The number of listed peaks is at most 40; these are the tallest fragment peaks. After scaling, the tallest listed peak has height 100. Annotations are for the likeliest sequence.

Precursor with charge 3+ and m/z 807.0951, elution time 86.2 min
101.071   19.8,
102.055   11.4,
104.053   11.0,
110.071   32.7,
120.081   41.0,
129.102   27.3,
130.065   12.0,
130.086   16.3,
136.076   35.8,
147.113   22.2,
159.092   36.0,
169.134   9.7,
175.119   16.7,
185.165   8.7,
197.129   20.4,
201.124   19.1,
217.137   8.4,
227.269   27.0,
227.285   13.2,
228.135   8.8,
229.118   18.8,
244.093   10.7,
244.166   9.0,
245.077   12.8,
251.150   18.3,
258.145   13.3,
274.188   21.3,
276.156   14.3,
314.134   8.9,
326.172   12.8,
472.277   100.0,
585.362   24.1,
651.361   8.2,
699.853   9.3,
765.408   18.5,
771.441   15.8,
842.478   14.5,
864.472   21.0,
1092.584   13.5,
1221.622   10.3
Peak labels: 147.11: y1 +K, 276.16: y2 +E, 472.28: y4 +PV, 585.36: y5 +L, 771.44: y6 +W, 842.48: y7 +A, 251.15: b2 +IH, 651.36: b5 +TLW, 765.41: b6 +N, 864.47: b7 +V, 1092.58: b9 +LD, 1221.62: b10 +E, 129.10: y1-H2O, 130.09: y1-NH3, 258.15: y2-H2O, 169.13: int(PV-CO), 197.13: int(PV), 201.12: int(LD-CO), 229.12: int(LD), 244.09: int(DQ), 245.08: int(DE), 326.17: int(PVE), 101.07: imm Q, 102.06: imm E, 110.07: imm H, 159.09: imm W
Rank 1: IHTLWNVLDELDQAWLPVEK
Assignment confidence: very strong, 99%
Not ruled out: n/a
Monoisotopic mass: 2418.2583 Da
Bond coverage: 12 of 19
Peptide ends: one end was not made by the enzyme

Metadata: The digestion used trypsin. Fragmentation was carried out by HCD.